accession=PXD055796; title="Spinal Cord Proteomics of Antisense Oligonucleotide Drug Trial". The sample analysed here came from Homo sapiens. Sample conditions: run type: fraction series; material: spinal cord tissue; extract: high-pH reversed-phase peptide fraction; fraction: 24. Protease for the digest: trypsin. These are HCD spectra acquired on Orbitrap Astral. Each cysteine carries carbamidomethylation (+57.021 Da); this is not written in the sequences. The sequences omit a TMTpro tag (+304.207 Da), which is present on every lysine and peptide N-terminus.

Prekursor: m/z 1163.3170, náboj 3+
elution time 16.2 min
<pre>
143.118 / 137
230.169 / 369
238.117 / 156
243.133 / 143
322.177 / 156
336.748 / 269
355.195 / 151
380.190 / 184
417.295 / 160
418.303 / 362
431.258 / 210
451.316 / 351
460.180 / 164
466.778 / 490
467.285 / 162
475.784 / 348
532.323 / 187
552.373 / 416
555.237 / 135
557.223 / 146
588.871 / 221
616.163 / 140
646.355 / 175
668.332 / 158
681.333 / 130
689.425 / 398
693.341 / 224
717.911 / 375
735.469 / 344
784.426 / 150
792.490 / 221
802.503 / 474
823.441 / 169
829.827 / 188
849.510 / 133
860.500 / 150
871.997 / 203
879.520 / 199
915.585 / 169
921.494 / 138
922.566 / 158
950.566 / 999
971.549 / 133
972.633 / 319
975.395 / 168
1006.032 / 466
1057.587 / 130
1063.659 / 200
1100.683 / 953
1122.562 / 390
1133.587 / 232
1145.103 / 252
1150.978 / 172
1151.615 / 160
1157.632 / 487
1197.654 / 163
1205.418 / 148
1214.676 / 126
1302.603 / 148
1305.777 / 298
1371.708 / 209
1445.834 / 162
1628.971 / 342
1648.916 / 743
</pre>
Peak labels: 451.316 (y1 +K); 552.373 (y2 +T); 689.425 (y3 +H); 802.503 (y4 +I); 915.585 (y5 +I); 972.633 (y6 +G); 1100.683 (y8 +GA); 1628.971 (y13); 871.997 (y14²⁺ +N); 418.303 (b1 +I); 735.469 (b4 +IGF); 792.490 (b5 +G); 879.520 (b6 +S); 950.566 (b7 +A); 1063.659 (b8 +L); 1305.777 (b10 +LE); 1648.916 (b13 +EVD); 922.566 (a7); 1157.632 (precursor-NH3³⁺); 243.133 (int(LE))
Peptide candidates:
* IIGFGSALLEEVDPNPANFVGAGIIHTK (firm, 99%)
Mods: only the fixed ones | Formula: C148[13C]14H257N35[15N]4O45 | Precursor error: -2.3 ppm | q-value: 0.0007 | Organism: Homo sapiens | Observed mass: 3486.929 Da | Order not shown by the fragments: I2-F4, L9-E10, E11-D13, P16-V20, G21-A22